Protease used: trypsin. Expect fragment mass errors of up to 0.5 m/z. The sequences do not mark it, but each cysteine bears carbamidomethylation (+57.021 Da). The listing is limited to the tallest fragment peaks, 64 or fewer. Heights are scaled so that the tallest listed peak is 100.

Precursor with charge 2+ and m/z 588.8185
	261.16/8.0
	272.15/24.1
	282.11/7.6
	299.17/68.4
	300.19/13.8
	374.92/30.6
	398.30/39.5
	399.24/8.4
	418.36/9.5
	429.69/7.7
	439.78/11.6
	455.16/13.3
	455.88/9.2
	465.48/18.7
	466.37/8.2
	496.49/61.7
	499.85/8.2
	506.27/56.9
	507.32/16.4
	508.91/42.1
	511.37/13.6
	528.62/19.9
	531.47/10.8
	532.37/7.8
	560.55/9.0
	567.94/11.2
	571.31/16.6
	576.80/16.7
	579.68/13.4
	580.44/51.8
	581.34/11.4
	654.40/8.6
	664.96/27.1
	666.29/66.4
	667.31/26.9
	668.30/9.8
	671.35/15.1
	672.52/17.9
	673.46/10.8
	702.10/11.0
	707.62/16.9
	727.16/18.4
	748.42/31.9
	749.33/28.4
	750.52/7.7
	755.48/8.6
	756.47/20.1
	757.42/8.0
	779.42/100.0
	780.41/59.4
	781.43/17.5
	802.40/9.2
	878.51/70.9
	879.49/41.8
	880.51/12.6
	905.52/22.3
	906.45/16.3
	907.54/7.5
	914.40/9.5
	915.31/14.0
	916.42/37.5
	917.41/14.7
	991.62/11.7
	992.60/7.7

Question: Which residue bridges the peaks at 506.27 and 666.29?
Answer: The gap is 160.02, which matches cysteine (C) with carbamidomethylation, residue mass 160.03.

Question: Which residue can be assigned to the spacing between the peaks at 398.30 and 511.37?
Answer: The match is leucine or isoleucine (L/I): gap 113.07, residue mass 113.08.

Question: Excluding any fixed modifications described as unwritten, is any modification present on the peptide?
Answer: No modifications to list.

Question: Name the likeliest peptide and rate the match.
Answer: NALVLCPHPR, probability 99%

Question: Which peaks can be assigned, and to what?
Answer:
m/z 779.42: y6
m/z 878.51: y7
m/z 299.17: b3
m/z 666.29: y5
m/z 496.49: y8++
m/z 780.41: y6 M+1
m/z 506.27: y4
m/z 879.49: y7 M+1
m/z 398.30: b4
m/z 667.31: y5 M+1
m/z 272.15: y2
m/z 905.52: b8
m/z 507.32: y4 M+1
m/z 906.45: b8 M+1
m/z 671.35: b6
m/z 511.37: b5
m/z 579.68: precursor-H2O++
m/z 991.62: y8
m/z 439.78: y7++
m/z 654.40: b6-NH3
m/z 399.24: b4 M+1
m/z 992.60: y8 M+1
m/z 282.11: b3-NH3

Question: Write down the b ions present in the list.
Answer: b3, b4, b5, b6 and b8.

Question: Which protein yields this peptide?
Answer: alcohol dehydrogenase (adhE, Q1RS84), residues 209 to 218 (not unique: other genes encoding it, 1).

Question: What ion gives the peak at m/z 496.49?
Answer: That peak, m/z 496.49, is y8++: the last 8 residues (LVLCPHPR), charge 2+.